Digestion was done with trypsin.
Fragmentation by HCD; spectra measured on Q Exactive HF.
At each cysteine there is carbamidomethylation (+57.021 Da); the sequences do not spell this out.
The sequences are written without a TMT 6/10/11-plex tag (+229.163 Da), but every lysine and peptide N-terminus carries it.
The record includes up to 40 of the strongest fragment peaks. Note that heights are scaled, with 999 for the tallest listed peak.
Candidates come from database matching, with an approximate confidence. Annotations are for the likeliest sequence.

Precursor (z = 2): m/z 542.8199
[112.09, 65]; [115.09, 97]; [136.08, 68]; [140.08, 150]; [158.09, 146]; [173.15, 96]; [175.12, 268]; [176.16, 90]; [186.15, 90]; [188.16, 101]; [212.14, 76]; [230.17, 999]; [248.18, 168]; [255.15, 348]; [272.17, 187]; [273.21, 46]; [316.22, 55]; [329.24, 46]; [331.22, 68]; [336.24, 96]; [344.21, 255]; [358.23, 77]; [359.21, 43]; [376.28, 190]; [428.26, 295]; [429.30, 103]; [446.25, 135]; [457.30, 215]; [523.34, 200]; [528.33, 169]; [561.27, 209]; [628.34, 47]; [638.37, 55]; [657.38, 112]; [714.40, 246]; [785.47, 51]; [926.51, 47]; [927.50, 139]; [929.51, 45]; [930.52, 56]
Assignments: [(175.12, "y1 +R"), (272.17, "y2 +P"), (428.26, "y4 +GV"), (628.34, "y6 +AE"), (344.21, "b1 +N"), (457.30, "b2 +L"), (528.33, "b3 +A"), (657.38, "b4 +E"), (714.40, "b5 +G"), (158.09, "y1-NH3"), (255.15, "y2-NH3"), (316.22, "a1"), (429.30, "a2"), (112.09, "imm(R-NH3)"), (230.17, "tag ion")]
Suggested sequence: NLAEGVPR - secure
Mods: only the fixed ones; Calculated monoisotopic mass: 1083.6239 Da; Error: +1.2 ppm; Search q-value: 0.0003; Measured neutral mass: 1083.625 Da; Residues whose order the peaks leave open: none